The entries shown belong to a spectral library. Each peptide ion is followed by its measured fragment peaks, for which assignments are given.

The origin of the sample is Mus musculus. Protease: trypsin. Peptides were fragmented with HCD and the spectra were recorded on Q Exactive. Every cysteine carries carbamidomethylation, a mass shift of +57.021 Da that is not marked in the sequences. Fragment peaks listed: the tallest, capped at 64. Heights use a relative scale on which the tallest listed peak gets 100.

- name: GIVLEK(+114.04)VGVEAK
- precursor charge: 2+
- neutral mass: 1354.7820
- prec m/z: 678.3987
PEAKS
  {110.071, 9}
  {120.081, 6}
  {129.102, 48} y1-H2O
  {130.086, 8} y1-NH3
  {136.075, 15}
  {143.118, 67} a2
  {147.113, 22} y1
  {171.113, 89} b2
  {175.119, 6}
  {185.165, 26} int IV-CO
  {200.139, 7} y2-H2O
  {213.160, 8} int IV
  {218.149, 39} y2
  {225.160, 24}
  {239.114, 16}
  {270.181, 100} b3
  {329.182, 17} y3-H2O
  {342.210, 6}
  {347.191, 24} y3
  {354.175, 5}
  {383.261, 6} b4
  {399.226, 6}
  {413.244, 5}
  {478.266, 15} y8-H2O++
  {485.271, 6} y5-H2O
  {486.788, 5}
  {487.265, 5} y8++
  {490.247, 5}
  {503.284, 73} y5
  {543.811, 61} y9++
  {551.327, 8}
  {579.326, 9}
  {584.341, 9} y6-H2O
  {593.349, 29} y10++
  {602.350, 60} y6
  {621.881, 7}
  {625.298, 7}
  {731.974, 7}
  {738.374, 6}
  {840.421, 6}
  {844.492, 59} y7
  {940.499, 7}
  {955.509, 8} y8-H2O
  {973.532, 91} y8
  {979.487, 40}
  {1086.614, 87} y9
  {1185.673, 19} y10
Est. probability: 0.99

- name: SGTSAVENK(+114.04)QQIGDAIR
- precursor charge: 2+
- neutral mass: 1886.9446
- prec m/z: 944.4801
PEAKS
  {138.588, 3}
  {171.076, 5}
  {175.119, 32} y1
  {200.103, 4}
  {228.097, 7} b3-H2O
  {246.108, 4} b3
  {272.124, 4}
  {288.203, 4} y2
  {297.119, 3}
  {315.129, 12} b4-H2O
  {341.147, 4}
  {359.240, 48} y3
  {368.155, 22}
  {386.167, 43} b5-H2O
  {404.179, 30} b5
  {440.215, 4}
  {468.220, 6} int ENK(+114.04)-H2O
  {474.266, 15} y4
  {475.255, 7}
  {485.235, 25} b6-H2O
  {486.233, 4} int ENK(+114.04)
  {503.247, 14} b6
  {531.289, 100} y5
  {596.270, 6}
  {614.284, 6} b7-H2O
  {629.339, 6}
  {632.289, 4} b7
  {644.372, 43} y6
  {731.684, 7}
  {742.892, 5} y12++
  {743.391, 14}
  {772.432, 40} y7
  {778.909, 7}
  {842.414, 5}
  {855.425, 5}
  {882.479, 5} y8-H2O
  {883.457, 5} y8-NH3
  {887.455, 16}
  {900.488, 51} y8
  {935.975, 26} parent-NH3++
  {989.485, 5}
  {1142.622, 28} y9
  {1239.635, 5} y10-NH3
  {1240.651, 6}
  {1256.670, 49} y10
  {1357.663, 6} b12
  {1367.694, 6} y11-H2O
  {1368.694, 20} y11-NH3
  {1369.677, 7}
  {1385.714, 92} y11
  {1484.786, 33} y12
  {1485.762, 26}
  {1486.789, 5}
  {1555.828, 7} y13
Est. probability: 0.99

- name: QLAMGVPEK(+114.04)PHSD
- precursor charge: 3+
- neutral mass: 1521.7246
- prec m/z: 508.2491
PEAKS
  {110.072, 13} immonium H
  {115.050, 5}
  {120.081, 23}
  {127.087, 7}
  {129.066, 5}
  {129.102, 17}
  {136.076, 10}
  {175.090, 5} int AM-CO
  {175.119, 9}
  {189.069, 6} int MG
  {196.144, 10}
  {197.128, 19} int VP
  {199.107, 10} int PE-CO
  {201.123, 8}
  {203.084, 9} int AM
  {214.155, 16} a2
  {221.076, 13} y2
  {221.128, 6}
  {224.139, 9} b2-H2O
  {225.122, 5} b2-NH3
  {227.103, 16} int PE
  {235.119, 23} int PH
  {242.151, 10} b2
  {260.106, 14} int AMG
  {295.176, 6} b3-H2O
  {296.160, 6} b3-NH3
  {313.187, 6} b3
  {331.179, 11}
  {338.182, 10}
  {351.204, 11}
  {352.178, 16}
  {358.136, 18} y3
  {368.120, 5}
  {381.191, 5}
  {395.696, 12}
  {403.191, 5}
  {404.697, 6}
  {405.191, 5}
  {427.199, 6} b4-NH3
  {433.702, 6}
  {437.179, 10} y4-H2O
  {453.209, 20} y7-H2O++
  {455.189, 45} y4
  {456.181, 8}
  {462.215, 100} y7++
  {469.240, 25} int PEK(+114.04)
  {481.219, 6}
  {483.238, 37} b5-H2O
  {484.225, 17} b5-NH3
  {501.247, 11} b5
  {538.240, 8}
  {554.312, 9}
  {555.301, 5}
  {580.319, 8}
  {582.313, 11} b6-H2O
  {600.314, 3} b6
  {674.393, 3}
  {695.343, 11} b12++
  {697.325, 17} y5
  {703.350, 8} int PEK(+114.04)PH
  {715.354, 9}
  {808.358, 8} y6-H2O
  {826.365, 9} y6
  {923.421, 47} y7
Est. probability: 0.99